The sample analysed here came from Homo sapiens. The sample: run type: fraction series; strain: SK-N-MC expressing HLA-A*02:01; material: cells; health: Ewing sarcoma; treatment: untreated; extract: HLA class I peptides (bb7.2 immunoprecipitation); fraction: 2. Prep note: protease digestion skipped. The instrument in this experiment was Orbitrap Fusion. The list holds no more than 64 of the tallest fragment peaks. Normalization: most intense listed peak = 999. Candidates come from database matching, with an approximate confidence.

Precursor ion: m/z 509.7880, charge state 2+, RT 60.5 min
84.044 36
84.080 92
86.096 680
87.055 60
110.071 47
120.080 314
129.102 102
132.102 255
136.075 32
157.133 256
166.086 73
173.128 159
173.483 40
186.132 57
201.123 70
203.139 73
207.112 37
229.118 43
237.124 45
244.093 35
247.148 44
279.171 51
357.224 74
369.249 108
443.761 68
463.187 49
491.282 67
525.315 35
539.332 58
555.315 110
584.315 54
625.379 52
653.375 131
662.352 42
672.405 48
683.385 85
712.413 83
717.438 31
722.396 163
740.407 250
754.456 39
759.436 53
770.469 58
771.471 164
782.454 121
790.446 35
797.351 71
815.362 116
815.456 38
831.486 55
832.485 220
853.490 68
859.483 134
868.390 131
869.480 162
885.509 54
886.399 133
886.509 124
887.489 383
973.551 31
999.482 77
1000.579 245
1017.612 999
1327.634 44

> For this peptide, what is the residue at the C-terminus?
Residue: leucine or isoleucine (L/I).

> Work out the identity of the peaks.
86.10 imm. L/I | 120.08 imm. F | 132.10 y1 | 740.41 b7 | 722.40 b7-H2O | 173.13 a2 | 653.38 b6 | 712.41 a7 | 357.22 b3 | 201.12 b2 | 625.38 a6 | 279.17 y2 | 662.35 y6 | 84.04 imm. Q-NH3 | 525.32 b5

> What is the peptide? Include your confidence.
SLRPAQSFL, secure

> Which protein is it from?
Eukaryotic translation initiation factor 4 gamma 2 (EIF4G2, P78344), residues 473 to 481.

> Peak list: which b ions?
b2, b3, b5, b6 and b7.

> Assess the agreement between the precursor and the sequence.
From the calculated m/z, 509.7876, an error of +0.7 ppm follows.